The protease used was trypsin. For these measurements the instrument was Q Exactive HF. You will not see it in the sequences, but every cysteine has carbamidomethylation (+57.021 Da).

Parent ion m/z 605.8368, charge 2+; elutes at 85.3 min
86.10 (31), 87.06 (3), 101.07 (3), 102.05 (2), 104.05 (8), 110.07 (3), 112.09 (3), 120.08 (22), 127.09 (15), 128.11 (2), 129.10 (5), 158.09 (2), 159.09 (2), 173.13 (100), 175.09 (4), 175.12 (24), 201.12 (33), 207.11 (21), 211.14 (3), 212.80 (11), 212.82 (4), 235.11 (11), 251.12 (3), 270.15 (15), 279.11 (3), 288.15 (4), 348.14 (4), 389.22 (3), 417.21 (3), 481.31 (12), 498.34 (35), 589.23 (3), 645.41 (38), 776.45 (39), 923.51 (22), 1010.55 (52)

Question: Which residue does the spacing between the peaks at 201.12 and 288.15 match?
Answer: Measured gap 87.03 versus residue mass 87.03: a match to serine (S).

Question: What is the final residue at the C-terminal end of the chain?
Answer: R = arginine.

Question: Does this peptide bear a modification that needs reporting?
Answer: Modifications to report: none.

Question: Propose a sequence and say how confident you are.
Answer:
- SLSFMFPLLR (prob. 99%)

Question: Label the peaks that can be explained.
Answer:
175.12 → y1
498.34 → y4
645.41 → y5
776.45 → y6
923.51 → y7
1010.55 → y8
201.12 → b2
288.15 → b3
158.09 → y1-NH3
481.31 → y4-NH3
270.15 → b3-H2O
417.21 → b4-H2O
173.13 → a2
207.11 → internal-SF-CO
211.14 → internal-PL
235.11 → internal-SF
251.12 → internal-FM-CO
279.11 → internal-FM
86.10 → imm L/I
104.05 → imm M
112.09 → imm R-NH3
120.08 → imm F